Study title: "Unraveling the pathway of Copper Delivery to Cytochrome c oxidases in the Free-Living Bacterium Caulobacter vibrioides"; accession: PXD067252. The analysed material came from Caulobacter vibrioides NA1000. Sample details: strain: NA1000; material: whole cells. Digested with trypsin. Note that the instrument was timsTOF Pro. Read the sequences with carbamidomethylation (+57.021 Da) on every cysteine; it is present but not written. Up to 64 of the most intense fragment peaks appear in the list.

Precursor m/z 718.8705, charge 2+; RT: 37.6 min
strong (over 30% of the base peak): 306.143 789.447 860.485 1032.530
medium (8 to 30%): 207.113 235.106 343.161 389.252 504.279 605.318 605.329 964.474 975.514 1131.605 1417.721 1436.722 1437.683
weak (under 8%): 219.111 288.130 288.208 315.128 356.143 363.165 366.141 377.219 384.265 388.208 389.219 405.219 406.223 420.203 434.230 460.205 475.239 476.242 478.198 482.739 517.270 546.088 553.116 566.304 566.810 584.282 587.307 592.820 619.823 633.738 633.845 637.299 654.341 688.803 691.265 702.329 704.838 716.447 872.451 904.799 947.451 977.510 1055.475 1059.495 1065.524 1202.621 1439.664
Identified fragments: y2 288.21, y3 389.25, y4 504.28, y5 605.33, y7 789.45, y8 860.49, y9 975.51, y10 1032.53, y11 1131.61, y11++ 566.30, y12 1202.62, b2 235.11, b3 306.14, b4 405.22, y5-H2O 587.31, y12-H2O++ 592.82, b3-H2O 288.13, a2 207.11, a4 377.22, internal-FA 219.11, internal-GDAA 315.13, internal-AVGD 343.16
Top hit: SFAVGDAALTDTIR
Match confidence: firm
Competing matches: -
Mods: none; Elemental formula: C62H101N17O22; Theoretical neutral mass: 1435.7307 Da; Error: -3.0 ppm; Intensity explained: 66%; From protein: Vanillate demethylase oxygenase subunit A vanA (vanA, A0A0H3CAL1); Position in protein: 285-298; Order not shown by the fragments: S1-F2, A8-L9, I13-R14